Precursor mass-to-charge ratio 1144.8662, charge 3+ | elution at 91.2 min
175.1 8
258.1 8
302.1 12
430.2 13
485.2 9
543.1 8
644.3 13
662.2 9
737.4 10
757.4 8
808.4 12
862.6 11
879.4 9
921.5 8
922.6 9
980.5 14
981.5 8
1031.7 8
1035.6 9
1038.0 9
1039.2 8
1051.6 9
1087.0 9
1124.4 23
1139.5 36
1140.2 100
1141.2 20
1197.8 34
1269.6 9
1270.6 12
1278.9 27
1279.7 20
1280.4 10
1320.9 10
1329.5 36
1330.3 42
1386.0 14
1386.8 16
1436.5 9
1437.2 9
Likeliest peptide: DGEAGMTLTYDPTTAALHN[+0.9840]GFYPSPYSIATNR (prob. 0.20); DGEAGMTLTYDPTTAALHNGFYPSPYSIATN[+0.9840]R (prob. 0.20); DGEAGMTLTYDPTTAALHNGFYPSPYSIATNR at M+1 (prob. 0.10)
Measured neutral mass: 3431.577 Da
Peaks accounted for (top candidate):
* 175.1 = y1
* 302.1 = b3
* 430.2 = b5
* 543.1 = b6-H2O
* 644.3 = b7-H2O or y6-NH3
* 662.2 = b7
* 757.4 = b8-H2O
* 921.5 = y8
* 1140.2 = y21²⁺
* 1197.8 = y22²⁺
* 1320.9 = y24-H2O²⁺
* 1329.5 = y24²⁺
* 1386.0 = y25²⁺
* 1437.2 = y26²⁺

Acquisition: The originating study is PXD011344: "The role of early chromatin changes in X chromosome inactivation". Taxon: Mus musculus. Recorded for this sample: strain: TX1072 female embryonic stem cell line or derived clone; material: embryonic stem cell nuclear extract; extract: anti-FLAG immunoprecipitation, on-bead digest. Proteins were proteolysed with trypsin. Spectra were acquired by HCD fragmentation; the instrument was Orbitrap Fusion. The fragment scans are low resolution (about ±0.5 m/z).